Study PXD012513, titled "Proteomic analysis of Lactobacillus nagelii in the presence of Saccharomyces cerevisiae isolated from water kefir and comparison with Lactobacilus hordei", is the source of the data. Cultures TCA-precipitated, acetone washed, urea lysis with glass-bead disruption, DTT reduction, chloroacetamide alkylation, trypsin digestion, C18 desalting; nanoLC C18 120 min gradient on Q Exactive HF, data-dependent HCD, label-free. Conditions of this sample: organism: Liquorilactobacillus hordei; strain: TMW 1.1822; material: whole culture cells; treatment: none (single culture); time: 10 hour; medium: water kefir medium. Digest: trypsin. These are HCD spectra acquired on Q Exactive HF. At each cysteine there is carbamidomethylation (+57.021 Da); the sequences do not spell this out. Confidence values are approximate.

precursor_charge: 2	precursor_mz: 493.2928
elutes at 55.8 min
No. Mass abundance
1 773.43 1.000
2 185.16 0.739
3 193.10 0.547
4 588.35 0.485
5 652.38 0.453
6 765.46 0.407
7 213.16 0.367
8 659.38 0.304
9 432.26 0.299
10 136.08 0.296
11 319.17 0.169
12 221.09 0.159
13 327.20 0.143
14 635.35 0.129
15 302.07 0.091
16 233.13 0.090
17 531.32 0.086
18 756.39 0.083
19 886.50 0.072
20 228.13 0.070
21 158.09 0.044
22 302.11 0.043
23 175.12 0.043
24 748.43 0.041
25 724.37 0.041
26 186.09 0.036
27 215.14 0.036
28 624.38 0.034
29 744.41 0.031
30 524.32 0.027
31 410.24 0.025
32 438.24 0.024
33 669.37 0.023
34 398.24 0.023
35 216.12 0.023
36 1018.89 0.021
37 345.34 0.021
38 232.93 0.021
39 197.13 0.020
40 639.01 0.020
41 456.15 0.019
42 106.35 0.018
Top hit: VLNAGVLGSR (99%)
Modified residues: none; Elemental formula: C42H76N14O13; Mass error: -0.6 ppm; Explained intensity: 60%; Source protein: Pyruvate kinase (BSQ49_06445, A0A3Q8CXL4); Location: 147-156; Protein's organism: Liquorilactobacillus hordei; Precursor neutral mass: 984.571 Da; Order not shown by the fragments: G8-S9
Fragment annotation: y1-NH3 at 158.09 | y1 at 175.12 | a2 at 185.16 | NA internal at 186.09 | b2 at 213.16 | LN internal at 228.13 | y3 at 319.17 | b3 at 327.20 | b4 at 398.24 | y4 at 432.26 | b5-NH3 at 438.24 | y5 at 531.32 | y6 at 588.35 | y7 at 659.38 | y8-NH3 at 756.39 | y8 at 773.43 | y9 at 886.50